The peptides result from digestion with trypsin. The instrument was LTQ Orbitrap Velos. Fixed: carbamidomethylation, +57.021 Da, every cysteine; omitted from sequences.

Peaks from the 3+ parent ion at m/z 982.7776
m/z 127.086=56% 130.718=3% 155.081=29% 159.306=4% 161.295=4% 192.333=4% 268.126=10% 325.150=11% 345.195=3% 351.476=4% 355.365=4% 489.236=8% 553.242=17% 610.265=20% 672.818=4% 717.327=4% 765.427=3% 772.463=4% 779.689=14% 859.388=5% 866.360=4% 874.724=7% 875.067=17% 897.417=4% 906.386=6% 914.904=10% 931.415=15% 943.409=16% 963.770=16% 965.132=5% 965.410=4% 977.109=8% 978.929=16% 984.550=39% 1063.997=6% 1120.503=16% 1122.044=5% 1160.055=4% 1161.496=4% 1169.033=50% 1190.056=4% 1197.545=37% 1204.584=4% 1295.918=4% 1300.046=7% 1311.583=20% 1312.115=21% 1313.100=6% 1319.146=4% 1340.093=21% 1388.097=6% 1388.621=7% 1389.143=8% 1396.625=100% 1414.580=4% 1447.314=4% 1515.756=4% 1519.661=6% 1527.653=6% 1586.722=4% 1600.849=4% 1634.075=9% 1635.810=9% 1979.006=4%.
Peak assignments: y5 489.236; y9 859.388; y19++ 914.904; y20++ 943.409; y21++ 978.929; y23++ 1063.997; y24++ 1120.503; y25++ 1169.033; y26++ 1197.545; y28++ 1311.583; y29++ 1340.093; y30++ 1396.625; y30+++ 931.415; y31+++ 963.770; b2 155.081; b3 268.126; b4 325.150; b6 553.242; b7 610.265; y16-H2O 1527.653; y19-NH3++ 906.386; y30-NH3++ 1388.097; a2 127.086; parent-NH3+++ 977.109
Candidate: GPP(ox)GPMGPP(ox)GLAGP(ox)P(ox)GESGREGAP(ox)GAEGSP(ox)GR
Certainty: 40%
Precursor neutral mass: 2945.311 Da